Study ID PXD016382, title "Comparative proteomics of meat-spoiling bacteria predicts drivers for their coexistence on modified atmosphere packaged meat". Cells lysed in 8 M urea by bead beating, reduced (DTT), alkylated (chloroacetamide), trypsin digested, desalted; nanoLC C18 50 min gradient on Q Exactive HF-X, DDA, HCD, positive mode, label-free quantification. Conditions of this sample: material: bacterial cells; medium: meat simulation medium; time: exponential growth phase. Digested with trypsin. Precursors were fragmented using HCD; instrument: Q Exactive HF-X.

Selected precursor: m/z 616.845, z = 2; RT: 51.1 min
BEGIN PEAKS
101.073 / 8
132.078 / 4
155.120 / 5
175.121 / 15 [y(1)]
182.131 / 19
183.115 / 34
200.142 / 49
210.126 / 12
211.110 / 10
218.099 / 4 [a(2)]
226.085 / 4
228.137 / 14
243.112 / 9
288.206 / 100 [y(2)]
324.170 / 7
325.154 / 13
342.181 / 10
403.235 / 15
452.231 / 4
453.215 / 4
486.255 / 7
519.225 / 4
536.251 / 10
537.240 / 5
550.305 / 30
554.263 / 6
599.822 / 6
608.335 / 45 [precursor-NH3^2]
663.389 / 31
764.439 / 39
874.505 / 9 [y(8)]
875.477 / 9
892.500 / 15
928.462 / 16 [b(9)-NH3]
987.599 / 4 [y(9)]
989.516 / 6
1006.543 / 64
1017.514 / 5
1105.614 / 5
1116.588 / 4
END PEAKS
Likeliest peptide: NMLSVEATVIR (good)
Chemical formula: C52H93N15O17S
Bonds covered: 4 of 10
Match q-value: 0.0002
Order taken from the database: N1-M2, S4-V9